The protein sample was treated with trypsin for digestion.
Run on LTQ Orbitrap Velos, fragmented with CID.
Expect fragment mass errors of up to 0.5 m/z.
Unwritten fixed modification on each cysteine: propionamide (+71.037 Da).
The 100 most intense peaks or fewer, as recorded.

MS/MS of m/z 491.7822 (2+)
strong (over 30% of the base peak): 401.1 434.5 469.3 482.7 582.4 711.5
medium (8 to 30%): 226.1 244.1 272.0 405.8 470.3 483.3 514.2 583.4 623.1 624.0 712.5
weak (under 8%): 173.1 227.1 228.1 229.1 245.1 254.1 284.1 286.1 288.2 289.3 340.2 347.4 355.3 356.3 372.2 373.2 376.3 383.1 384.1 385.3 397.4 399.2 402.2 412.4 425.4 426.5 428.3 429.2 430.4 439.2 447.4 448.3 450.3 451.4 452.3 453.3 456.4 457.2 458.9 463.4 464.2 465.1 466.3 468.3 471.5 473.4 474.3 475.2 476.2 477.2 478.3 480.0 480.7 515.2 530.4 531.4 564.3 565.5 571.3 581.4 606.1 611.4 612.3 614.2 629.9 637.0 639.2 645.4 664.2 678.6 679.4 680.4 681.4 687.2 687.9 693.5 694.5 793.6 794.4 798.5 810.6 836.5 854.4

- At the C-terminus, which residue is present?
  That is lysine (K).

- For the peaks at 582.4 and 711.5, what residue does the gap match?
  The residue matching the gap of 129.1 is glutamate (E), residue mass 129.0.

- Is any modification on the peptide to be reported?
  No.

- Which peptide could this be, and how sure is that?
  DGVEIPKPK (confidence 99%)

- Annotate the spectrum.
  372.2 is y3+, 469.3 is y4+, 582.4 is y5+, 711.5 is y6+, 405.8 is y7++, 434.5 is y8++, 173.1 is b2+, 272.0 is b3+, 401.1 is b4+, 514.2 is b5+, 226.1 is y2-H2O+, 693.5 is y6-H2O+, 254.1 is b3-H2O+, 383.1 is b4-H2O+, 244.1 is y2+ or a3+, 482.7 is precursor-H2O++, 402.2 is b4+ iso1, 470.3 is y4+ iso1, 515.2 is b5+ iso1, 583.4 is y5+ iso1, 712.5 is y6+ iso1

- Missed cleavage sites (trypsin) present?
  No site was missed.